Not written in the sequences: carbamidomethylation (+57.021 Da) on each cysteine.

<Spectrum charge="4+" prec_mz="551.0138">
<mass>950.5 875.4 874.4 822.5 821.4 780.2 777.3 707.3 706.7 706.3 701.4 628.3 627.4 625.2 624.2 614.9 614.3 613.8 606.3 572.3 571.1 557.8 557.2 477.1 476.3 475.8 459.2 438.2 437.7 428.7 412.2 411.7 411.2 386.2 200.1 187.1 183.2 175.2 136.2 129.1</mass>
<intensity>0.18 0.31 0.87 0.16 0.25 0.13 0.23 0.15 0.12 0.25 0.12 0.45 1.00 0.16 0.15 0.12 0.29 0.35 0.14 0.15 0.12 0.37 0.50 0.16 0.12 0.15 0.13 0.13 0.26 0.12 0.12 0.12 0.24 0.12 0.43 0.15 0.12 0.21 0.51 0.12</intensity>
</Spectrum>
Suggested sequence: ESYDM[Oxidation]YGIIYEGHPNLKR, probability 90%
Chemical formula: C98H145N25O31S; Error: +0.1 ppm; Intensity explained: 48%; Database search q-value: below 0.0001; Protein match: NAD(P)H-quinone oxidoreductase subunit J (ndhJ, Q10YT5); Protein positions: 122-139; Organism: Trichodesmium erythraeum; Observed mass: 2200.026 Da; Order not shown by the fragments: E1-M5, Y6-I8, G12-H13, P14-K17
Fragment assignments: y1 (175.2), y5 (627.4), y7 (821.4), y7++ (411.2), y8 (950.5), y8++ (475.8), y9++ (557.2), y10++ (613.8), y13++ (780.2), b4-H2O (477.1), b5-H2O (624.2), a6 (777.3), immonium Y (136.2), y5 13C (628.3), y7 13C (822.5)

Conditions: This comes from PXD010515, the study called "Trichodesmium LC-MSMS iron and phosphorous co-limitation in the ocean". Source species: Trichodesmium erythraeum IMS101. Sample details: strain: IMS101. enzyme=trypsin. Acquisition instrument: Orbitrap Fusion. The fragment scans are low resolution (about ±0.5 m/z).